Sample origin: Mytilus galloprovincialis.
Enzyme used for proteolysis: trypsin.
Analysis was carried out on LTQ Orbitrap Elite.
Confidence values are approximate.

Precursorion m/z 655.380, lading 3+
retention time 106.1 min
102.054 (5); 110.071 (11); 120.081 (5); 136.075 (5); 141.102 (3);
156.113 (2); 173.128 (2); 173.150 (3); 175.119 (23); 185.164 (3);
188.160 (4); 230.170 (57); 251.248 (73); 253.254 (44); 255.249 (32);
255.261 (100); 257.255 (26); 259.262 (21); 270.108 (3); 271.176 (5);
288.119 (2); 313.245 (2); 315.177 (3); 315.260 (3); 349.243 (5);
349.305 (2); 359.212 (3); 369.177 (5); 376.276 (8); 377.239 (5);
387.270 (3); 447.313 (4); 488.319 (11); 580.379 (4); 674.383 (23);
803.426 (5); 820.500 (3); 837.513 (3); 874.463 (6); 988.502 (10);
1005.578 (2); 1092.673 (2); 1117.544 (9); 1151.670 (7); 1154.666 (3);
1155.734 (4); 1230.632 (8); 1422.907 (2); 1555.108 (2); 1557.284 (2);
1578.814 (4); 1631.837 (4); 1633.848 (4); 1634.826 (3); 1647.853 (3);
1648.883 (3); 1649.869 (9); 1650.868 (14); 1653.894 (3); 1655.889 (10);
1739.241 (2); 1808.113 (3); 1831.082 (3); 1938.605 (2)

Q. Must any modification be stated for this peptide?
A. Yes, specifically a TMT 6/10/11-plex tag on the N-terminus and a TMT 6/10/11-plex tag on K2.

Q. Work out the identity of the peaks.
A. 175.119: y1+ +R | 387.270: y3+ +VL | 488.319: y4+ +T | 674.383: y6+ +GE | 803.426: y7+ +E | 874.463: y8+ +A | 988.502: y9+ +N | 1117.544: y10+ +E | 1230.632: y11+ +I | 377.239: b1+ +(+229.16)-F | 271.176: y2-NH3+ | 349.243: a1+ | 102.054: immonium E | 120.081: immonium F | 230.170: intact tag

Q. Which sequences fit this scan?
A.
#1 (+229.16)-FK(+229.16)IENAEGETVLR, probability 99%

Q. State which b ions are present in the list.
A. b1.

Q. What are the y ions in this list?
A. y1, y3, y4, y6, y7, y8, y9, y10 and y11.

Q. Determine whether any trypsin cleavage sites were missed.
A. 1, namely after K2.

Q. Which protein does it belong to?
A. Phospholipid scramblase (MGAL_10B076445, A0A8B6E707), residues 164 to 176.